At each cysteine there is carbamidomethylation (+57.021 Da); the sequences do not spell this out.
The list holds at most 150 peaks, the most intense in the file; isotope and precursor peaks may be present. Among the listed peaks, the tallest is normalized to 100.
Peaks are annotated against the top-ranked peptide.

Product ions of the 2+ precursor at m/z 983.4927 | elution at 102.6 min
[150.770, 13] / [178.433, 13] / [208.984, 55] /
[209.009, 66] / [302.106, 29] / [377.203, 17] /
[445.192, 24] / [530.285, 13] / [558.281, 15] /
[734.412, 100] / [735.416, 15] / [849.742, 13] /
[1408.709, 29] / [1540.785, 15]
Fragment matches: 377.203 y3 +ETK, 734.412 y6 +PFI, 1408.709 y14, 445.192 b4, 558.281 b5 +L, 530.285 a5, 735.416 y6 13C
Leading candidate: LSDELGGGSMTALPFIETK (low, 60%)
Neutral mass: 1964.971 Da

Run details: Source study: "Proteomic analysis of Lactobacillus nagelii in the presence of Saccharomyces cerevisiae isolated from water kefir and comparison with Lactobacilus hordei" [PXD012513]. Proteolysis was carried out with trypsin. Instrument used: Q Exactive HF. Fragmentation used: HCD.